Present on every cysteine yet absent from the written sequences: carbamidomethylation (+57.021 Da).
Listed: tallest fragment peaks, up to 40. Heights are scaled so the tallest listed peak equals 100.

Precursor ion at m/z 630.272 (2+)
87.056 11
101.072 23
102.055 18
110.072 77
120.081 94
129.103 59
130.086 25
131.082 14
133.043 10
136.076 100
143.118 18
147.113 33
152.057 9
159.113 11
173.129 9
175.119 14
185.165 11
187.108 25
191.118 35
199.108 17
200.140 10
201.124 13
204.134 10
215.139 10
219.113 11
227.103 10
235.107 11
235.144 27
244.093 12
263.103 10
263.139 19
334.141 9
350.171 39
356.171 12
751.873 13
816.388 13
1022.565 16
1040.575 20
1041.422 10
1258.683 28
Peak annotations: Imm-Q = 101.072 | Imm-E = 102.055 | Imm-F = 120.081 | y1-H2O = 129.103 | y1-NH3 = 130.086 | Imm-C(cam) = 133.043 | y1 = 147.113 | y2-NH3 = 187.108 | a2 = 191.118 | y2 = 204.134 | b2 = 219.113 | b3 = 334.141 | y9 = 1041.422
Match: AFDFCQASEGK (65%); or none of these (35%)

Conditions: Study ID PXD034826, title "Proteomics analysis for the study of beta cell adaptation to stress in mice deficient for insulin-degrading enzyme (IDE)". Organism(s): Mus musculus. Conditions of this sample: strain: NOD; material: pancreatic islets. Digest: trypsin. Instrument: timsTOF. The peak lists were processed by MaxQuant, which moves fragments of known charge to their 1+ m/z.